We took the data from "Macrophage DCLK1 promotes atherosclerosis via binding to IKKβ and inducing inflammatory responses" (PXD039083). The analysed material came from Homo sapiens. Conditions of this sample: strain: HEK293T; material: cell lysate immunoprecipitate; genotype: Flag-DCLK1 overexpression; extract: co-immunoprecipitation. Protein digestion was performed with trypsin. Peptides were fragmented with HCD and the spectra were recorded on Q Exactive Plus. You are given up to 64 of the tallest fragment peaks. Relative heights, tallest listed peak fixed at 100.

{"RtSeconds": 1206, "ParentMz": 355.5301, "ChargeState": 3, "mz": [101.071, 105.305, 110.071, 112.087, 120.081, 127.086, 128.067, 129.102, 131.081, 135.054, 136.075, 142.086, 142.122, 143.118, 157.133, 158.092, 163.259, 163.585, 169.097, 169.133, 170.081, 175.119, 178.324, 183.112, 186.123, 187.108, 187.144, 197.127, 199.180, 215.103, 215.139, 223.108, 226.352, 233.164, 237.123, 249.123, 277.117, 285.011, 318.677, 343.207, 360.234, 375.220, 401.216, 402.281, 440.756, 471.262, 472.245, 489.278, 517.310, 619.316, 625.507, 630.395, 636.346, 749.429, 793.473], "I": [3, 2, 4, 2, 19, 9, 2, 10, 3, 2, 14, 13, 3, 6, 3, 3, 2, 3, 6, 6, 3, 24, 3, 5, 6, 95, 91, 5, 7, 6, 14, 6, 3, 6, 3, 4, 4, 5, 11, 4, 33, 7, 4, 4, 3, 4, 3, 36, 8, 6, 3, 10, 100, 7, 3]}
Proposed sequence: DVTLFEGKR
P(correct): 0.99
Chemical formula: C47H77N13O15; Calculated mass: 1063.5662 Da; Error: +2.1 ppm; Explained intensity: 74%; Bond coverage: 6 of 8; Source protein: Queuosine 5'-phosphate N-glycosylase/hydrolase (QNG1, Q5T6V5); Organism: Homo sapiens; Neutral mass: 1063.568 Da; Stretches of unproven order: D1-V2, G7-K8
Fragment annotation: imm(R-NH3) at 112.087; imm(F) at 120.081; y1-NH3 at 158.092; y1 at 175.119; internal GK at 186.123; a2 at 187.108; internal TL-CO at 187.144; internal TL-H2O at 197.127; b2 at 215.103; internal TL at 215.139; internal FE-CO at 249.123; internal FE at 277.117; y5 2+ at 318.677; y3-NH3 at 343.207; y3 at 360.234; y6 2+ at 375.220; y4-H2O at 471.262; y4 at 489.278; y5-NH3 at 619.316; y5 at 636.346; y6 at 749.429